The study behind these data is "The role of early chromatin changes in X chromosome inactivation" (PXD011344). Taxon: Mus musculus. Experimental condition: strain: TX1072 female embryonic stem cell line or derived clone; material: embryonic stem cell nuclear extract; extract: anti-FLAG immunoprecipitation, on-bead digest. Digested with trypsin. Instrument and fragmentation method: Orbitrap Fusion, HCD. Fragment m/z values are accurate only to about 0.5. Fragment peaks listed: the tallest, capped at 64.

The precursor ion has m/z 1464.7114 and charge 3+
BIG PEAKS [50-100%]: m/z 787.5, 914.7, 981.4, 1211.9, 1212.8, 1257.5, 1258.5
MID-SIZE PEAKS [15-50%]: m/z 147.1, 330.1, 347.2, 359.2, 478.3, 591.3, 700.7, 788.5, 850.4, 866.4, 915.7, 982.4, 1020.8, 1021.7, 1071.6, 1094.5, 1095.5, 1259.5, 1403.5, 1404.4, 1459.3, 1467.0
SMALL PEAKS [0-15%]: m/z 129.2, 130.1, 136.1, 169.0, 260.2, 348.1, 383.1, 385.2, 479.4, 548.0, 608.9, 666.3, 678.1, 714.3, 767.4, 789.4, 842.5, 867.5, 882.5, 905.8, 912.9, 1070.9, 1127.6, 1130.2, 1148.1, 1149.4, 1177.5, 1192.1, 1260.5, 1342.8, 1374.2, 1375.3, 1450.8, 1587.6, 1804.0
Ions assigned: 147.1 = y(1) +K, 260.2 = y(2) +L, 347.2 = y(3) +S, 478.3 = y(4) +M, 591.3 = y(5) +L, 787.5 = y(7) +PV, 1342.8 = y(12), 700.7 = y(13)(2+) +G, 914.7 = y(16)(2+) +EWL, 1020.8 = y(18)(2+) +PD, 1070.9 = y(19)(2+) +T, 1127.6 = y(20)(2+) +L, 1211.9 = y(22)(2+) +PA, 1403.5 = y(26)(2+), 359.2 = b(3) +RSD, 866.4 = b(7), 981.4 = b(8) +D, 1094.5 = b(9) +I, 548.0 = b(9)(2+), 1257.5 = b(10) +Y, 678.1 = b(11)(2+) +P, 842.5 = b(14)(2+) +MTP, 1177.5 = b(21)(2+), 330.1 = y(3)-17, 129.2 = a(1) or y(1)-18, 136.1 = Y immonium, 479.4 = y(4) isotope, 788.5 = y(7) isotope, 867.5 = b(7) isotope, 982.4 = b(8) isotope, 1095.5 = b(9) isotope, 1258.5 = b(10) isotope
Peptide call: RSDSYQEDIYPMTPGTEPALTPDEWLGGINRDPVLMSLK
How sure: almost certain, 99%
Modified residues: none | Bond coverage: 21 of 38 | From protein: Coronin-2B (Coro2b, Q8BH44) | Organism: Mus musculus | Residues the ladder does not order: R1-D3, S4-E7, M12-T13, G15-E17, P18-A19, P22-D23, E24-L26, G28-D32, P33-V34